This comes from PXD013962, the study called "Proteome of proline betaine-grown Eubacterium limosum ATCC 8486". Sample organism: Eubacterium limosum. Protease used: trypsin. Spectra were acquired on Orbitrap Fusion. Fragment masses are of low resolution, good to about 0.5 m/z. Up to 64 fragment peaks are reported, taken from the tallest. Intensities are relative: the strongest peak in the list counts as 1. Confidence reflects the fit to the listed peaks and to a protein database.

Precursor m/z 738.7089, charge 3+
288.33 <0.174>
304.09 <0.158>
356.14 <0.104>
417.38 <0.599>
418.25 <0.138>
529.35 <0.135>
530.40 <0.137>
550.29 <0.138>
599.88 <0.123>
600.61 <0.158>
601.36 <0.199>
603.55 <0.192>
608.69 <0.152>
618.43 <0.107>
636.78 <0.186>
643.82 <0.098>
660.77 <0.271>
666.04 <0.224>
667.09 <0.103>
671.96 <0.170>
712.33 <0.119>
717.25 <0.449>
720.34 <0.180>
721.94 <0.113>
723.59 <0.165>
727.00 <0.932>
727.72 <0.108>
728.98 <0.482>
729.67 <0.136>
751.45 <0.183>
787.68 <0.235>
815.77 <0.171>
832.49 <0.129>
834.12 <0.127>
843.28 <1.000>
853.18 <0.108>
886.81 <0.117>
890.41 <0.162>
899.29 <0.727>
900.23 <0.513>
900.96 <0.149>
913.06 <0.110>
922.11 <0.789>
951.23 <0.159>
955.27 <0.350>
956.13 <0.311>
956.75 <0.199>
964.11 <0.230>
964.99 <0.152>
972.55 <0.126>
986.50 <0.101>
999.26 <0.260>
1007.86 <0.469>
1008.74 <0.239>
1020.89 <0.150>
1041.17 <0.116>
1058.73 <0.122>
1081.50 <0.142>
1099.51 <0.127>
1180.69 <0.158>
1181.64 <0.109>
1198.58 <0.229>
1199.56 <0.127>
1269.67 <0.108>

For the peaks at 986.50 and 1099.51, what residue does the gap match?
The spacing of 113.01 matches leucine or isoleucine (L/I), whose residue mass is 113.08.

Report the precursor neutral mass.
A neutral mass of 2213.105 Da follows from (m/z − 1.00728) × 3.

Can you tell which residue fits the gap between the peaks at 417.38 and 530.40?
The observed gap, 113.02, agrees with the residue mass of leucine or isoleucine (L/I), 113.08.

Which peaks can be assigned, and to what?
b3 (288.33), y2 (304.09), y3 (417.38), y3 iso1 (418.25), y4 (530.40), b10 2+ (550.29), b11 2+ (599.88), y5 (601.36), y6-NH3 (712.33), y6 or y13 2+ (729.67), b16-H2O 2+ (834.12), b16 2+ (843.28), b17 2+ (899.29), y17 2+ (964.11), b9 (986.50), y18 2+ (1007.86), b19 2+ (1020.89), b10-H2O (1081.50), b10 (1099.51), b11 (1198.58), b11 iso1 (1199.56), b12 (1269.67)

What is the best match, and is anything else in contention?
SLSPEELDDLVADTQALLER, probability 99%

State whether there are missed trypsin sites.
It has none.

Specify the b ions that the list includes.
b3, b9, b10, b11, b12, b16, b17 and b19.

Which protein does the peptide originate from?
Peptidase M16 (B2M23_10215, A0AAC9W358), residues 493 to 512; number of other genes with the same peptide: 1.

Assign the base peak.
For m/z 843.28, the assignment is b16 2+: the first 16 residues (SLSPEELDDLVADTQA), charge 2+.